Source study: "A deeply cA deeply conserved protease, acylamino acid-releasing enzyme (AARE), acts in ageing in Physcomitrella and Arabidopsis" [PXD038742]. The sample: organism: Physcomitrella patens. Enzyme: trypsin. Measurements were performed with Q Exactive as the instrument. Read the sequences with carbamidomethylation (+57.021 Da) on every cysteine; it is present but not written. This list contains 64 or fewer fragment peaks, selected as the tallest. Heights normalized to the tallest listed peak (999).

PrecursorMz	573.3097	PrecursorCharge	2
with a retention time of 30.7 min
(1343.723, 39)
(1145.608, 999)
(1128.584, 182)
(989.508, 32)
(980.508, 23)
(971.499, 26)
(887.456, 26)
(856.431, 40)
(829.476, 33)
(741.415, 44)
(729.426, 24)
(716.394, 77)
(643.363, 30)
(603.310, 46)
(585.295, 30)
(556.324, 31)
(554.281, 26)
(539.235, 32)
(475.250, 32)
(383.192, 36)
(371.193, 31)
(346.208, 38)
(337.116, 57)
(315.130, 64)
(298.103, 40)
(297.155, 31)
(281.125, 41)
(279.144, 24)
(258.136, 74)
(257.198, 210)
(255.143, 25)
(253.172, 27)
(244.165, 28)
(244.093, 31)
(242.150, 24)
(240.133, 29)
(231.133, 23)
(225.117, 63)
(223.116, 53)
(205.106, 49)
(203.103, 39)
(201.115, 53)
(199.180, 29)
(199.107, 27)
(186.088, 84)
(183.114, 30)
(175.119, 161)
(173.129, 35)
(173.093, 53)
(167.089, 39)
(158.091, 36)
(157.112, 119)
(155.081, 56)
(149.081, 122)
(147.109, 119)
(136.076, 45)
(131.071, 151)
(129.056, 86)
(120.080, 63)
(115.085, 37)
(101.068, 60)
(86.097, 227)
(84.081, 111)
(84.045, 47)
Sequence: RMELLAQER
Assignment confidence: 0.45
Alternative assignments: RMEILAQER - 0.45
These differ only by I and L, which have the same mass.
Measured neutral mass: 1144.605 Da
Ion assignments (best match): imm. E-18 = 84.045; imm. L/I = 86.097; y1-17 = 158.091; y1 = 175.119; b5 = 643.363; y6 = 729.426; b8 = 971.499; y8 = 989.508; precursor = 1145.608